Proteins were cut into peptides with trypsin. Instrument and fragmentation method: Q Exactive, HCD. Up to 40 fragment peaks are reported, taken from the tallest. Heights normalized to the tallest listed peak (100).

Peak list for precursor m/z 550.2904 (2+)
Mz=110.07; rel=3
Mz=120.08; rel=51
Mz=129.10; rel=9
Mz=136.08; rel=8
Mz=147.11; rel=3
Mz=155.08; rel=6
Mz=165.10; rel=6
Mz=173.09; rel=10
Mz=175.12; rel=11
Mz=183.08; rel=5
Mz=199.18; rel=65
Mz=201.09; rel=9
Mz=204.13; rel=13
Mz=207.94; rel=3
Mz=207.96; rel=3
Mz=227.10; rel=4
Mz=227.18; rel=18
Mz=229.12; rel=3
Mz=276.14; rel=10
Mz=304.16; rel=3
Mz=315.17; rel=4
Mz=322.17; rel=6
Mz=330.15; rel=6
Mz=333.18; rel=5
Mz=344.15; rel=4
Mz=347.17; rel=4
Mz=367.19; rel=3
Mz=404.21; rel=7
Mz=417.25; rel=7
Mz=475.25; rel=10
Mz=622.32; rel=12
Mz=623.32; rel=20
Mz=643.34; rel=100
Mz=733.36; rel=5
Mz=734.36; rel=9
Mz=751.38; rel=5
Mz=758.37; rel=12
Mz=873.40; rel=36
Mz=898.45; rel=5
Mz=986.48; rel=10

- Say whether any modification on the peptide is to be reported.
  No, none.

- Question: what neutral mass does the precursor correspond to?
  1098.566 Da, found by subtracting 1.00728 from the m/z and multiplying the difference by 2.

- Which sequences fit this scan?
  LLDDPEIER - near certain

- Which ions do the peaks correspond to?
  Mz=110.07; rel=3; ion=?
Mz=120.08; rel=51; ion=?
Mz=129.10; rel=9; ion=?
Mz=136.08; rel=8; ion=?
Mz=147.11; rel=3; ion=?
Mz=155.08; rel=6; ion=?
Mz=165.10; rel=6; ion=?
Mz=173.09; rel=10; ion=?
Mz=175.12; rel=11; ion=y1
Mz=183.08; rel=5; ion=?
Mz=199.18; rel=65; ion=a2
Mz=201.09; rel=9; ion=?
Mz=204.13; rel=13; ion=?
Mz=207.94; rel=3; ion=?
Mz=207.96; rel=3; ion=?
Mz=227.10; rel=4; ion=PE internal
Mz=227.18; rel=18; ion=b2
Mz=229.12; rel=3; ion=LD internal
Mz=276.14; rel=10; ion=?
Mz=304.16; rel=3; ion=y2
Mz=315.17; rel=4; ion=?
Mz=322.17; rel=6; ion=y5++
Mz=330.15; rel=6; ion=?
Mz=333.18; rel=5; ion=?
Mz=344.15; rel=4; ion=LDD internal
Mz=347.17; rel=4; ion=?
Mz=367.19; rel=3; ion=?
Mz=404.21; rel=7; ion=?
Mz=417.25; rel=7; ion=y3
Mz=475.25; rel=10; ion=?
Mz=622.32; rel=12; ion=?
Mz=623.32; rel=20; ion=?
Mz=643.34; rel=100; ion=y5
Mz=733.36; rel=5; ion=?
Mz=734.36; rel=9; ion=?
Mz=751.38; rel=5; ion=?
Mz=758.37; rel=12; ion=y6
Mz=873.40; rel=36; ion=y7
Mz=898.45; rel=5; ion=?
Mz=986.48; rel=10; ion=y8